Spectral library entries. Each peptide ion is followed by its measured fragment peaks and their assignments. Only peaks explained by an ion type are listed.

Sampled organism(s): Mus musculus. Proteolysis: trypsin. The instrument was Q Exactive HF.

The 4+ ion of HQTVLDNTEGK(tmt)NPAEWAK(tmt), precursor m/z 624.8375
159.092	174	Imm-W
230.170	999	whole tag
248.114	49	b2-H2O
249.098	129	b2-NH3
266.124	238	b2
298.139	57	internal-PAE
308.686	71	y3-NH3 2+
367.172	65	b3
376.275	477	y1
447.312	458	y2
448.230	65	b4-H2O
466.240	71	b4
529.330	76	internal-GK(tmt)N
579.324	90	b5
633.392	187	y3
658.372	25	internal-EGK(tmt)N
694.352	50	b6
762.434	122	y4
P(correct): 99%